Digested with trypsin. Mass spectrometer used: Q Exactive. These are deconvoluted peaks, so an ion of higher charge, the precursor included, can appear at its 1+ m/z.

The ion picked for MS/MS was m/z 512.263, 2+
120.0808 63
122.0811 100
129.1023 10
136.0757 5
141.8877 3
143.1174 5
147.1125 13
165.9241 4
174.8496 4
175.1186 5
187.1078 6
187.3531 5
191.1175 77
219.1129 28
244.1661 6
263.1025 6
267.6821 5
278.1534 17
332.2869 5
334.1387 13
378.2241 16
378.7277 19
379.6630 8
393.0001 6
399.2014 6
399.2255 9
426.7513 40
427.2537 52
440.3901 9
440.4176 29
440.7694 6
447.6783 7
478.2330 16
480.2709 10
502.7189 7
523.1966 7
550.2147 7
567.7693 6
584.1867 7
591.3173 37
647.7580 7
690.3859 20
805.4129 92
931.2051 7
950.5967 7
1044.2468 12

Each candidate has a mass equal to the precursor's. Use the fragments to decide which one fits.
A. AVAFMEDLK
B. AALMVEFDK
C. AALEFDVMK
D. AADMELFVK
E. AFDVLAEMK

AFDVLAEMK (E). Count of matched b and y ions: 1 for A, 1 for B, 2 for C, 1 for D and 8 for E.

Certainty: 0.99
Peak assignments: 147.1125 y1 +K; 278.1534 y2 +M; 478.2330 y4 +AE; 591.3173 y5 +L; 690.3859 y6 +V; 805.4129 y7 +D; 219.1129 b2 +AF; 334.1387 b3 +D; 129.1023 y1-H2O; 191.1175 a2; 263.1025 FD internal; 399.2255 DVLA internal; 120.0808 F immonium